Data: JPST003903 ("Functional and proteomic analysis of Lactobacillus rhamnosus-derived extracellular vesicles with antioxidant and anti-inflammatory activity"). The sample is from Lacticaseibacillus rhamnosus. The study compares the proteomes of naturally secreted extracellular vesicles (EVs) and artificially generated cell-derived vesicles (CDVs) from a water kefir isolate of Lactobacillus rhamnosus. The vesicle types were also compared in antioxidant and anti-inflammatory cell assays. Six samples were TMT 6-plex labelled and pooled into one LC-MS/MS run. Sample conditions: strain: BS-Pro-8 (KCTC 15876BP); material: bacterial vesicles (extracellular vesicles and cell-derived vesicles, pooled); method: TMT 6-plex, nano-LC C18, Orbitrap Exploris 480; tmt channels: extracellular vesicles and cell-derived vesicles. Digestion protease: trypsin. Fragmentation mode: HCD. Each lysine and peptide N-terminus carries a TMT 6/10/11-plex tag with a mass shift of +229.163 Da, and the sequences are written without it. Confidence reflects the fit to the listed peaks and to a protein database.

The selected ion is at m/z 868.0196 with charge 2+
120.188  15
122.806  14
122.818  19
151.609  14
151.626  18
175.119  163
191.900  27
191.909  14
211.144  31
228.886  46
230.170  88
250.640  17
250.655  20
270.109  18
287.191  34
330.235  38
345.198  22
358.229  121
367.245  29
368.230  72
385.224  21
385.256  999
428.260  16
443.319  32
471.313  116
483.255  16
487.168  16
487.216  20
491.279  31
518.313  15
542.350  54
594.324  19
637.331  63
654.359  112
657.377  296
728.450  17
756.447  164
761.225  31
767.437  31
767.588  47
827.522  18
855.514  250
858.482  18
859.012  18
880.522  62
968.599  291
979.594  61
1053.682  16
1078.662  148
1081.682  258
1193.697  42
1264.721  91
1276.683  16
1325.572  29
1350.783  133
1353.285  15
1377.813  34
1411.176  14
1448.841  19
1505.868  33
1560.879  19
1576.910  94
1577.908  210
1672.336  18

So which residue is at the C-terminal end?
R = arginine.

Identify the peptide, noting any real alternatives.
- GAIADVVLLPGDPLR - 99%

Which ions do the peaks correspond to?
175.119 [y(1)] | 211.144 [int LP] | 230.170 [tag ion] | 270.109 [int PGD] | 287.191 [b(1)] | 330.235 [a(2)] | 358.229 [b(2)] | 367.245 [y(3)-18] | 368.230 [y(3)-17] | 385.256 [y(3)] | 443.319 [a(3)] | 471.313 [b(3)] | 483.255 [y(4)-17] | 542.350 [b(4)] | 637.331 [y(6)-17] | 654.359 [y(6)] | 657.377 [b(5)] | 728.450 [a(6)] | 756.447 [b(6)] | 767.437 [y(7)] | 827.522 [a(7)] | 855.514 [b(7)] | 859.012 [p-18^2+] | 880.522 [y(8)] | 968.599 [b(8)] | 979.594 [y(9)] | 1053.682 [a(9)] | 1078.662 [y(10)] | 1081.682 [b(9)] | 1193.697 [y(11)] | 1264.721 [y(12)] | 1350.783 [b(12)] | 1377.813 [y(13)] | 1448.841 [y(14)]